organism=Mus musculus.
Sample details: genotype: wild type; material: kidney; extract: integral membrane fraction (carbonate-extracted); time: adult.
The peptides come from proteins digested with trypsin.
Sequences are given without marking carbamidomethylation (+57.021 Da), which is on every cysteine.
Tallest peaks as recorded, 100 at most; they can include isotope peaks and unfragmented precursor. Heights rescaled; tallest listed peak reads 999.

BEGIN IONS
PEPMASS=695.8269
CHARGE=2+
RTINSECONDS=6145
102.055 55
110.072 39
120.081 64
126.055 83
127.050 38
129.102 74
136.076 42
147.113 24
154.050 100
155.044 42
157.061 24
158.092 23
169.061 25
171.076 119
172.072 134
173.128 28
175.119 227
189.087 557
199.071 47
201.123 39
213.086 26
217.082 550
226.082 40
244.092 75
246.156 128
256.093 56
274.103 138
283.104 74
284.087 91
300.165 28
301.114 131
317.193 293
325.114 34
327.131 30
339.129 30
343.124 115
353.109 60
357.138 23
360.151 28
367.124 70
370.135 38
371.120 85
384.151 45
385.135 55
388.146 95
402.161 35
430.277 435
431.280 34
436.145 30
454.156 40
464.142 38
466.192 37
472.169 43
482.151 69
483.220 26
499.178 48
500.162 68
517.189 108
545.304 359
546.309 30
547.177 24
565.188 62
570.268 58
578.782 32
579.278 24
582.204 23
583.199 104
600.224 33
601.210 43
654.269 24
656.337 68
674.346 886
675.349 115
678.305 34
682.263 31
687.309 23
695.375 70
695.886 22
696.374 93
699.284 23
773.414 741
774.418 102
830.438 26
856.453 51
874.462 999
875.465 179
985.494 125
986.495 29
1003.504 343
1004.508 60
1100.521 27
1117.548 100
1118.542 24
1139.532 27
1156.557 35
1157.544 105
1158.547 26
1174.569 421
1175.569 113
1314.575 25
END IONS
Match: SEGNETVEDIAAR - very strong
Calculated mass: 1389.6372 Da
Matched intensity: 80%
Backbone bonds with an ion: 11 of 12
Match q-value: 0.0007
Observed mass: 1389.639 Da
Order not fixed by the main ion series: S1-E2
Ions assigned: 102.055 [immonium E], 158.092 [y(1)-NH3], 172.072 [internal GN], 173.128 [internal TV-CO], 175.119 [y(1)], 189.087 [a(2)], 199.071 [b(2)-H2O], 201.123 [internal TV], 217.082 [b(2)], 226.082 [internal NE-H2O], 244.092 [internal NE], 246.156 [y(2)], 256.093 [b(3)-H2O], 274.103 [b(3)], 283.104 [internal EGN-H2O], 300.165 [y(3)-NH3], 301.114 [internal EGN], 317.193 [y(3)], 360.151 [a(4)], 370.135 [b(4)-H2O], 371.120 [b(4)-NH3], 388.146 [b(4)], 402.161 [internal GNET], 430.277 [y(4)], 431.280 [y(4) M+1], 499.178 [b(5)-H2O], 500.162 [b(5)-NH3], 517.189 [b(5)], 545.304 [y(5)], 546.309 [y(5) M+1], 578.782 [y(11)-H2O++], 579.278 [y(11)-H2O++ M+1], 600.224 [b(6)-H2O], 601.210 [b(6)-NH3], 656.337 [y(6)-H2O], 674.346 [y(6)], 675.349 [y(6) M+1], 687.309 [prec-NH3++], 773.414 [y(7)], 774.418 [y(7) M+1], 856.453 [y(8)-H2O], 874.462 [y(8)], 875.465 [y(8) M+1], 985.494 [y(9)-H2O], 986.495 [y(9)-H2O M+1], 1003.504 [y(9)], 1004.508 [y(9) M+1], 1100.521 [y(10)-NH3], 1117.548 [y(10)], 1118.542 [y(10) M+1], 1156.557 [y(11)-H2O], 1157.544 [y(11)-NH3], 1158.547 [y(11)-NH3 M+1], 1174.569 [y(11)], 1175.569 [y(11) M+1]